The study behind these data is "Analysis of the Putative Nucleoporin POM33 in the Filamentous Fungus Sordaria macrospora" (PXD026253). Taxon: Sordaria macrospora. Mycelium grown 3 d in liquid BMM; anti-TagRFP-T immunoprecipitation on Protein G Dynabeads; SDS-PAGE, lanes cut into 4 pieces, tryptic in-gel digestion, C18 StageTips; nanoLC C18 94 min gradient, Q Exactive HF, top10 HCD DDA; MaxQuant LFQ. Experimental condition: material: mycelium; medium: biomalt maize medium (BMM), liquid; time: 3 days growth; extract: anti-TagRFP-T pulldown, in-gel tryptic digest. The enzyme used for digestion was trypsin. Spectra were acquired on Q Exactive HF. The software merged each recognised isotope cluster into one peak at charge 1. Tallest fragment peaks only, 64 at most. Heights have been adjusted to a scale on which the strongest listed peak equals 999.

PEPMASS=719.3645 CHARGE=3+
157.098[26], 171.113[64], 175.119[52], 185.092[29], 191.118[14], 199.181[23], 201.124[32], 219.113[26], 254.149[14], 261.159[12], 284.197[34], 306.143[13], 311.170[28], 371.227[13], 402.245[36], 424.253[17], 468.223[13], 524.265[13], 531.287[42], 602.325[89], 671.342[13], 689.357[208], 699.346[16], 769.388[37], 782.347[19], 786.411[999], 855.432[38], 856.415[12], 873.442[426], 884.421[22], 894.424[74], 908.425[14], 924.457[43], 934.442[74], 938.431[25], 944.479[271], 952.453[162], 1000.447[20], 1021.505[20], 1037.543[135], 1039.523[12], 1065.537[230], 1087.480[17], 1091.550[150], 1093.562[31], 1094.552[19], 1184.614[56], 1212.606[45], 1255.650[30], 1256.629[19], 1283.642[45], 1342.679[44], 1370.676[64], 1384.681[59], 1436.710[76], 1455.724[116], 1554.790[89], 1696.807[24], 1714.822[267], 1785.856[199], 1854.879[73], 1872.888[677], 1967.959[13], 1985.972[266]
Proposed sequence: unknown
Measured neutral mass: 2155.072 Da